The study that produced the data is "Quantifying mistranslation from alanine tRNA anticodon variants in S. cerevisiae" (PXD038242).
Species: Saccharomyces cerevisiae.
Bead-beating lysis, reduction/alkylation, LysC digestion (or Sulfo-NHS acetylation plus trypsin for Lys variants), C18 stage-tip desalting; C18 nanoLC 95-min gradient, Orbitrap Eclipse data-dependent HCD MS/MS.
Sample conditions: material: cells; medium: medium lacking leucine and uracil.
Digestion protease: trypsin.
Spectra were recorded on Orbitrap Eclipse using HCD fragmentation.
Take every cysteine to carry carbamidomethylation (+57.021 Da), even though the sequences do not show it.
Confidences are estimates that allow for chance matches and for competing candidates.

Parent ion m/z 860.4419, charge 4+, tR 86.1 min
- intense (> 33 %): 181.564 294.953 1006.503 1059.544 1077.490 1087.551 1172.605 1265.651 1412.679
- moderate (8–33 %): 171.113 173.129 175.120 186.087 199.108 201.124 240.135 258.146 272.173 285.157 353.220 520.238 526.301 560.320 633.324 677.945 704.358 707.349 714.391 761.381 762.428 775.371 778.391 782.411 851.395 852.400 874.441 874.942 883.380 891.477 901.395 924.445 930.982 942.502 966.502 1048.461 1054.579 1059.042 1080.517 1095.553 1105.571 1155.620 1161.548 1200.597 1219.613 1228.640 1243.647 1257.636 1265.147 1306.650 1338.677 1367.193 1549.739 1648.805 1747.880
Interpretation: AVSITSFGFGQK[+42.0106]GGQAIVVHPDYLYGAITEDR (very strong)
Modified residues: acetylation on K12; Backbone bonds with an ion: 21 of 31; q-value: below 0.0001; From protein: Fatty acid synthase subunit alpha (FAS2, P19097); Residues the ladder does not order: A1-V2, I4-F7, G10-Q11, G14-Q15, P21-D22, Y23-L24, T29-D31
Marked peaks: 171.113 = b(2) | 173.129 = int. SI-CO | 175.120 = y(1) | 186.087 = int. GQ | 201.124 = int. SI | 240.135 = b(3)-H2O | 258.146 = b(3) | 285.157 = int. K[+42.0106]GG | 353.220 = b(4)-H2O | 520.238 = y(4) | 633.324 = y(5) | 704.358 = y(6) | 761.381 = y(7) | 775.371 = y(13)^2 | 874.441 = y(15)^2 | 874.942 = y(15)^2 iso1 | 924.445 = y(8) | 930.982 = y(16)^2 | 966.502 = y(17)^2 | 1059.042 = y(19)^2 | 1059.544 = y(19)^2 iso1 | 1087.551 = y(20)^2 | 1095.553 = b(11) | 1172.605 = y(21)^2 | 1200.597 = y(10) | 1265.147 = y(23)^2 | 1265.651 = b(12) | 1338.677 = y(24)^2 | 1367.193 = y(25)^2 | 1412.679 = y(12) | 1549.739 = y(13) | 1648.805 = y(14) | 1747.880 = y(15)